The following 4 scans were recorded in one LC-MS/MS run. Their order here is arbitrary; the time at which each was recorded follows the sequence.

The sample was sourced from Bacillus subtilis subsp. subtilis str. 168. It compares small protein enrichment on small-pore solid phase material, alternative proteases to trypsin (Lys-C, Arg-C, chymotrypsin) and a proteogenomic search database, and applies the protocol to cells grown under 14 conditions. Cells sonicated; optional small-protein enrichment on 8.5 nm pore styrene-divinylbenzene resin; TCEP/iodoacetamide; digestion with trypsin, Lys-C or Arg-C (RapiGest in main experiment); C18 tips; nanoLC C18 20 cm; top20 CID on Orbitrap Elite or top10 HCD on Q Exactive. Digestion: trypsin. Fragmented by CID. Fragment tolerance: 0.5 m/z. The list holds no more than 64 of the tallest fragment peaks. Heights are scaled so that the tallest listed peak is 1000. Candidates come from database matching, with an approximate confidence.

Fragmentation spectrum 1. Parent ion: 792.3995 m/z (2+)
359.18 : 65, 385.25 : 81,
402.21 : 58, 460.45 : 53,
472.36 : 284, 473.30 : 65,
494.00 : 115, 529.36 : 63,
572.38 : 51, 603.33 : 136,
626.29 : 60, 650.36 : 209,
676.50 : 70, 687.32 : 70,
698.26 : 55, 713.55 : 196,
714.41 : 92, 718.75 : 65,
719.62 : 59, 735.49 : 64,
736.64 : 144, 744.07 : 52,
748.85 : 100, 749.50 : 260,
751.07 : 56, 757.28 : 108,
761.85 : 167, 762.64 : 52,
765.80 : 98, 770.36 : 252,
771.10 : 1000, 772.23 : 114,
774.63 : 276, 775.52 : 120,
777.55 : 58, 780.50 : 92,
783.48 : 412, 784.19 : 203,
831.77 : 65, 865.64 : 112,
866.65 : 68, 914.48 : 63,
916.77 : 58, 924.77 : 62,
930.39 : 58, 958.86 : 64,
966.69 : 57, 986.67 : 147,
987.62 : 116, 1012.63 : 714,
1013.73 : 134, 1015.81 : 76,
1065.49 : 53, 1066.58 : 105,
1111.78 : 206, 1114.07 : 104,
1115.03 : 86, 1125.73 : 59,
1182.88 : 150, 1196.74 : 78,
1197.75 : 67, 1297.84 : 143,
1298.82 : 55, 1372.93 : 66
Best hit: (carb)-DKDAVFEFEILSK - highly likely, 85% or anything else - less likely, 15%
Annotation:
359.18 : 65 [unassigned], 385.25 : 81 [b3-NH3],
402.21 : 58 [b3], 460.45 : 53 [y4],
472.36 : 284 [unassigned], 473.30 : 65 [b4],
494.00 : 115 [unassigned], 529.36 : 63 [unassigned],
572.38 : 51 [b5], 603.33 : 136 [unassigned],
626.29 : 60 [unassigned], 650.36 : 209 [unassigned],
676.50 : 70 [unassigned], 687.32 : 70 [unassigned],
698.26 : 55 [unassigned], 713.55 : 196 [y12^2],
714.41 : 92 [unassigned], 718.75 : 65 [unassigned],
719.62 : 59 [unassigned], 735.49 : 64 [unassigned],
736.64 : 144 [y6], 744.07 : 52 [unassigned],
748.85 : 100 [unassigned], 749.50 : 260 [unassigned],
751.07 : 56 [unassigned], 757.28 : 108 [unassigned],
761.85 : 167 [unassigned], 762.64 : 52 [unassigned],
765.80 : 98 [unassigned], 770.36 : 252 [unassigned],
771.10 : 1000 [unassigned], 772.23 : 114 [unassigned],
774.63 : 276 [unassigned], 775.52 : 120 [unassigned],
777.55 : 58 [unassigned], 780.50 : 92 [unassigned],
783.48 : 412 [precursor-H2O^2], 784.19 : 203 [unassigned],
831.77 : 65 [unassigned], 865.64 : 112 [y7],
866.65 : 68 [y7 isotope], 914.48 : 63 [unassigned],
916.77 : 58 [unassigned], 924.77 : 62 [unassigned],
930.39 : 58 [unassigned], 958.86 : 64 [unassigned],
966.69 : 57 [unassigned], 986.67 : 147 [unassigned],
987.62 : 116 [unassigned], 1012.63 : 714 [y8],
1013.73 : 134 [y8 isotope], 1015.81 : 76 [unassigned],
1065.49 : 53 [unassigned], 1066.58 : 105 [unassigned],
1111.78 : 206 [y9], 1114.07 : 104 [unassigned],
1115.03 : 86 [unassigned], 1125.73 : 59 [unassigned],
1182.88 : 150 [y10], 1196.74 : 78 [unassigned],
1197.75 : 67 [unassigned], 1297.84 : 143 [y11],
1298.82 : 55 [y11 isotope], 1372.93 : 66 [unassigned]
Retention time: 121.9 min

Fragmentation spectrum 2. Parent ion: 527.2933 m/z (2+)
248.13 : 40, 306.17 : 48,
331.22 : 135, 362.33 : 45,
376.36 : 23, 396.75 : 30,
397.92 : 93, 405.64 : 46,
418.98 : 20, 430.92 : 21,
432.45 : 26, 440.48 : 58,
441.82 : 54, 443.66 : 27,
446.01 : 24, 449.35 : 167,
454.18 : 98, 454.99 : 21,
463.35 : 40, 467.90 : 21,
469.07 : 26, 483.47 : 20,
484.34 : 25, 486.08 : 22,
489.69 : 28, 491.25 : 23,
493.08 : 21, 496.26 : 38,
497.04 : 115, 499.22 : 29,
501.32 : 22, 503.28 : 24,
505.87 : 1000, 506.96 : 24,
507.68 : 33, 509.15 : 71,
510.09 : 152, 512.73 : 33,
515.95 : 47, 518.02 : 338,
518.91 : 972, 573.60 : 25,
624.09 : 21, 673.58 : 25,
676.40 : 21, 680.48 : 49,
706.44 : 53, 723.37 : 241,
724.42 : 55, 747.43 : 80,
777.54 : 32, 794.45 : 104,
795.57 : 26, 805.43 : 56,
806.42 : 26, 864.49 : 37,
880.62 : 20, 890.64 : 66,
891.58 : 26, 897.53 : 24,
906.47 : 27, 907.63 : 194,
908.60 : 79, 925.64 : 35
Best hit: (carb)-ISHRADALK - highly likely, 85% or anything else - less likely, 15%
Annotation:
248.13 : 40 [unassigned], 306.17 : 48 [unassigned],
331.22 : 135 [y3], 362.33 : 45 [unassigned],
376.36 : 23 [unassigned], 396.75 : 30 [unassigned],
397.92 : 93 [b7^2], 405.64 : 46 [unassigned],
418.98 : 20 [unassigned], 430.92 : 21 [unassigned],
432.45 : 26 [unassigned], 440.48 : 58 [unassigned],
441.82 : 54 [unassigned], 443.66 : 27 [unassigned],
446.01 : 24 [unassigned], 449.35 : 167 [y8^2],
454.18 : 98 [b8^2], 454.99 : 21 [unassigned],
463.35 : 40 [unassigned], 467.90 : 21 [unassigned],
469.07 : 26 [unassigned], 483.47 : 20 [unassigned],
484.34 : 25 [unassigned], 486.08 : 22 [unassigned],
489.69 : 28 [unassigned], 491.25 : 23 [unassigned],
493.08 : 21 [unassigned], 496.26 : 38 [unassigned],
497.04 : 115 [unassigned], 499.22 : 29 [unassigned],
501.32 : 22 [unassigned], 503.28 : 24 [unassigned],
505.87 : 1000 [unassigned], 506.96 : 24 [unassigned],
507.68 : 33 [unassigned], 509.15 : 71 [unassigned],
510.09 : 152 [unassigned], 512.73 : 33 [unassigned],
515.95 : 47 [unassigned], 518.02 : 338 [precursor-H2O^2],
518.91 : 972 [unassigned], 573.60 : 25 [unassigned],
624.09 : 21 [unassigned], 673.58 : 25 [y6],
676.40 : 21 [unassigned], 680.48 : 49 [unassigned],
706.44 : 53 [b6-NH3], 723.37 : 241 [b6],
724.42 : 55 [b6 isotope], 747.43 : 80 [unassigned],
777.54 : 32 [unassigned], 794.45 : 104 [b7],
795.57 : 26 [b7 isotope], 805.43 : 56 [unassigned],
806.42 : 26 [unassigned], 864.49 : 37 [unassigned],
880.62 : 20 [unassigned], 890.64 : 66 [unassigned],
891.58 : 26 [unassigned], 897.53 : 24 [y8],
906.47 : 27 [unassigned], 907.63 : 194 [b8],
908.60 : 79 [b8 isotope], 925.64 : 35 [unassigned]
Retention time: 24.5 min

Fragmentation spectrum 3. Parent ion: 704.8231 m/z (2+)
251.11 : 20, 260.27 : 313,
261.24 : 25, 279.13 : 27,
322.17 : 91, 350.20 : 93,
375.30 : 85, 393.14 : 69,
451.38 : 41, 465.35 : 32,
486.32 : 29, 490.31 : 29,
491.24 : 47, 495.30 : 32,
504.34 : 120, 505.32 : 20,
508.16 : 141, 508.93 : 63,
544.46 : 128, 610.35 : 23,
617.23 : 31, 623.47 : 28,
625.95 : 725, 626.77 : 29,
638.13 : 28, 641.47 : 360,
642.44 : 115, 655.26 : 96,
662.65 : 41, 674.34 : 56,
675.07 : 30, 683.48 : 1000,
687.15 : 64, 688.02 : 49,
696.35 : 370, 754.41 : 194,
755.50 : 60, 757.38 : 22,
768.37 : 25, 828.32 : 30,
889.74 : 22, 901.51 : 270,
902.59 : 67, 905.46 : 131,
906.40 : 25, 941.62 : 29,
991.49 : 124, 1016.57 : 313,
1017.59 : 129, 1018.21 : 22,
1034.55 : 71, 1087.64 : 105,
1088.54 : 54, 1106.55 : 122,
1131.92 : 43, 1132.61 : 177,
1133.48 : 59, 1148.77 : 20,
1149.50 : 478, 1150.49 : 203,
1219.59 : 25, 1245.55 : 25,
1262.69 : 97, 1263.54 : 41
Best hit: (carb)-DYADFLHEDLK - highly likely, 85% or anything else - less likely, 15%
Annotation:
251.11 : 20 [unassigned], 260.27 : 313 [y2],
261.24 : 25 [unassigned], 279.13 : 27 [unassigned],
322.17 : 91 [b2], 350.20 : 93 [unassigned],
375.30 : 85 [y3], 393.14 : 69 [b3],
451.38 : 41 [y7^2], 465.35 : 32 [unassigned],
486.32 : 29 [y4-H2O], 490.31 : 29 [b4-H2O],
491.24 : 47 [b4-NH3], 495.30 : 32 [unassigned],
504.34 : 120 [y4], 505.32 : 20 [y4 isotope],
508.16 : 141 [b4], 508.93 : 63 [unassigned],
544.46 : 128 [y9^2], 610.35 : 23 [unassigned],
617.23 : 31 [unassigned], 623.47 : 28 [y5-H2O],
625.95 : 725 [y10^2], 626.77 : 29 [unassigned],
638.13 : 28 [unassigned], 641.47 : 360 [y5],
642.44 : 115 [y5 isotope], 655.26 : 96 [b5],
662.65 : 41 [unassigned], 674.34 : 56 [unassigned],
675.07 : 30 [unassigned], 683.48 : 1000 [unassigned],
687.15 : 64 [unassigned], 688.02 : 49 [unassigned],
696.35 : 370 [unassigned], 754.41 : 194 [y6],
755.50 : 60 [y6 isotope], 757.38 : 22 [unassigned],
768.37 : 25 [b6], 828.32 : 30 [unassigned],
889.74 : 22 [unassigned], 901.51 : 270 [y7],
902.59 : 67 [y7 isotope], 905.46 : 131 [b7],
906.40 : 25 [b7 isotope], 941.62 : 29 [unassigned],
991.49 : 124 [unassigned], 1016.57 : 313 [y8],
1017.59 : 129 [y8 isotope], 1018.21 : 22 [unassigned],
1034.55 : 71 [b8], 1087.64 : 105 [y9],
1088.54 : 54 [y9 isotope], 1106.55 : 122 [unassigned],
1131.92 : 43 [unassigned], 1132.61 : 177 [unassigned],
1133.48 : 59 [unassigned], 1148.77 : 20 [unassigned],
1149.50 : 478 [b9], 1150.49 : 203 [b9 isotope],
1219.59 : 25 [unassigned], 1245.55 : 25 [unassigned],
1262.69 : 97 [b10], 1263.54 : 41 [b10 isotope]
Retention time: 109.2 min

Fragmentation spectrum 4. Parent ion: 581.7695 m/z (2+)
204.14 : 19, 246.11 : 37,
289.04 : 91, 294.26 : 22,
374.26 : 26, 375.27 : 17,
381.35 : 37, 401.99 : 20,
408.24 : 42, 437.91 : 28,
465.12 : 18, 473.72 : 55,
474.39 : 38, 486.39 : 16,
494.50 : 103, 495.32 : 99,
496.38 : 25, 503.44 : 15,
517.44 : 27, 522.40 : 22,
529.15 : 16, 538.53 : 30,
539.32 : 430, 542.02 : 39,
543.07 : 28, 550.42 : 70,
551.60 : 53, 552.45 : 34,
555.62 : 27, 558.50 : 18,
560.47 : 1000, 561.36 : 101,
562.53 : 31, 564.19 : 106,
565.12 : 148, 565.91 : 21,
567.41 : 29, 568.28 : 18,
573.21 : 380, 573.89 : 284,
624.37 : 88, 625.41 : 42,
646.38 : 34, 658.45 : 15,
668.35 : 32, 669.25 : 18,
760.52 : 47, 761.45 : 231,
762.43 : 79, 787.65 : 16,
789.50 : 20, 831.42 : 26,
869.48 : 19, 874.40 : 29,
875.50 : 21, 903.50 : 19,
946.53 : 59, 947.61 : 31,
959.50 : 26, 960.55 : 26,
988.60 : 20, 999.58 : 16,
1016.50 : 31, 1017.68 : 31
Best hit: (carb)-MNIHEYQGK - highly likely, 85% or anything else - less likely, 15%
Annotation:
204.14 : 19 [unassigned], 246.11 : 37 [unassigned],
289.04 : 91 [b2], 294.26 : 22 [unassigned],
374.26 : 26 [a3], 375.27 : 17 [unassigned],
381.35 : 37 [y6^2], 401.99 : 20 [unassigned],
408.24 : 42 [unassigned], 437.91 : 28 [y7^2],
465.12 : 18 [unassigned], 473.72 : 55 [unassigned],
474.39 : 38 [unassigned], 486.39 : 16 [unassigned],
494.50 : 103 [unassigned], 495.32 : 99 [y4],
496.38 : 25 [y4 isotope], 503.44 : 15 [unassigned],
517.44 : 27 [unassigned], 522.40 : 22 [unassigned],
529.15 : 16 [unassigned], 538.53 : 30 [unassigned],
539.32 : 430 [b4], 542.02 : 39 [unassigned],
543.07 : 28 [unassigned], 550.42 : 70 [unassigned],
551.60 : 53 [unassigned], 552.45 : 34 [unassigned],
555.62 : 27 [unassigned], 558.50 : 18 [unassigned],
560.47 : 1000 [unassigned], 561.36 : 101 [unassigned],
562.53 : 31 [unassigned], 564.19 : 106 [unassigned],
565.12 : 148 [unassigned], 565.91 : 21 [unassigned],
567.41 : 29 [unassigned], 568.28 : 18 [unassigned],
573.21 : 380 [precursor-H2O^2], 573.89 : 284 [unassigned],
624.37 : 88 [y5], 625.41 : 42 [y5 isotope],
646.38 : 34 [unassigned], 658.45 : 15 [unassigned],
668.35 : 32 [b5], 669.25 : 18 [b5 isotope],
760.52 : 47 [unassigned], 761.45 : 231 [y6],
762.43 : 79 [y6 isotope], 787.65 : 16 [unassigned],
789.50 : 20 [unassigned], 831.42 : 26 [b6],
869.48 : 19 [unassigned], 874.40 : 29 [unassigned],
875.50 : 21 [unassigned], 903.50 : 19 [unassigned],
946.53 : 59 [unassigned], 947.61 : 31 [unassigned],
959.50 : 26 [b7], 960.55 : 26 [unassigned],
988.60 : 20 [unassigned], 999.58 : 16 [unassigned],
1016.50 : 31 [b8], 1017.68 : 31 [unassigned]
Retention time: 39.9 min